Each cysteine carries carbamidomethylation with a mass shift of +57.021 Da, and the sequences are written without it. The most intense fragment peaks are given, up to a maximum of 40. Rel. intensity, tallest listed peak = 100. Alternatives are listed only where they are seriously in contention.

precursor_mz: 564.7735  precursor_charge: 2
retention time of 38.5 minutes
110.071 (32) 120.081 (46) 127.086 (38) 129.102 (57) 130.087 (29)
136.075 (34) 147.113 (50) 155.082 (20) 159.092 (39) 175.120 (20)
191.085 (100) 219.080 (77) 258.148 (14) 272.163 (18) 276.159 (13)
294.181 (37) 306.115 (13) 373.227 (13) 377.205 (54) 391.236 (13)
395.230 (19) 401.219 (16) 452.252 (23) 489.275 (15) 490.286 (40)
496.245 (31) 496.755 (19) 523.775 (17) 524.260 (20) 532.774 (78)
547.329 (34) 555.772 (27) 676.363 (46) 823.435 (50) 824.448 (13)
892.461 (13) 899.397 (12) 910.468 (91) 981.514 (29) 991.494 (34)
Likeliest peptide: M[+15.9949]ASFWLTEK
ID confidence: confident, 99%
Modifications: oxidation on M1 | Precursor mass error: +0.3 ppm | Share of listed intensity explained: 67% | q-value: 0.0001 | Observed mass: 1127.532 Da | Stretches of unproven order: none
Ion assignments:
147.113  y1 +K
276.159  y2 +E
377.205  y3 +T
490.286  y4 +L
676.363  y5 +W
823.435  y6 +F
910.468  y7 +S
981.514  y8 +A
219.080  b2 +M[+15.9949]A
306.115  b3 +S
129.102  y1-H2O
130.087  y1-NH3
258.148  y2-H2O
892.461  y7-H2O
155.082  b2-CH4SO
191.085  a2
532.774  precursor-CH4SO 2+
555.772  precursor-H2O 2+
401.219  int WLT
120.081  imm. F
159.092  imm. W

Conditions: Sample organism: Scophthalmus maximus. The proteins had been digested by trypsin. For these measurements the instrument was Q Exactive HF and fragmentation was done by HCD.